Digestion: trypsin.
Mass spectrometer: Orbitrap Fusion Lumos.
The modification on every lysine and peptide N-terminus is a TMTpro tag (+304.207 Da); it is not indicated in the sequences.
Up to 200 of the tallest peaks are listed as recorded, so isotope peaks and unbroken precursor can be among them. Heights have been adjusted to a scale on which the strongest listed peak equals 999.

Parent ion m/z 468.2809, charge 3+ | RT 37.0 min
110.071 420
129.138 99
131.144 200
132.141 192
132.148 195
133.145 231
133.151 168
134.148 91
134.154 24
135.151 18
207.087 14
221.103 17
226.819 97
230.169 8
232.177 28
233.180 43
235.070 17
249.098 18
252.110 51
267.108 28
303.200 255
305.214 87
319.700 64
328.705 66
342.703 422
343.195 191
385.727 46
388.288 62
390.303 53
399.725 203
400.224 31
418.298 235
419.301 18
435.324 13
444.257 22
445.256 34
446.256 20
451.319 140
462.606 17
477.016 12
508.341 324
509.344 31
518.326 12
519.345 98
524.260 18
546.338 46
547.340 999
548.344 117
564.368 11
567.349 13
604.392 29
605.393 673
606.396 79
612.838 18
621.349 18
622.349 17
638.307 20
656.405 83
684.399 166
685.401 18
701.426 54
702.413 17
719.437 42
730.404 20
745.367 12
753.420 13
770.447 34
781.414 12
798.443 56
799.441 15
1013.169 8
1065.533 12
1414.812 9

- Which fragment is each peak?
  451.32 y1 +K | 508.34 y2 +G | 605.39 y3 +P | 303.20 y3 2+ | 719.44 y4 +N | 418.30 b1 +L | 547.34 b2 +E | 684.40 b3 +H | 342.70 b3 2+ | 798.44 b4 +N | 399.73 b4 2+ | 701.43 y4-H2O | 702.41 y4-NH3 | 781.41 b4-NH3 | 390.30 a1 | 519.35 a2 | 656.41 a3 | 770.45 a4 | 462.61 prec-NH3 3+ | 249.10 int. EH-H2O | 252.11 int. HN | 267.11 int. EH | 110.07 immonium H | 305.21 whole tag | 129.14 reporter ion | 131.14 reporter ion | 132.14 reporter ion | 132.15 reporter ion | 133.15 reporter ion | 133.15 reporter ion | 134.15 reporter ion | 134.15 reporter ion | 135.15 reporter ion | 400.22 b4 2+ isotope | 419.30 b1 isotope | 509.34 y2 isotope | 548.34 b2 isotope | 606.40 y3 isotope | 685.40 b3 isotope | 799.44 b4 isotope

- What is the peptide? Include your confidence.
  LEHNPGK, 99%

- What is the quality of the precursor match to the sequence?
  Error -1.2 ppm vs. calculated m/z 468.2815.

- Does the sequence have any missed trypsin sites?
  Missed cleavages: none.

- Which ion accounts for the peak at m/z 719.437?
  m/z 719.437 is due to y4, that is, the last 4 residues (NPGK), charge 1+.

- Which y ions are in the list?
  y1, y2, y3 and y4.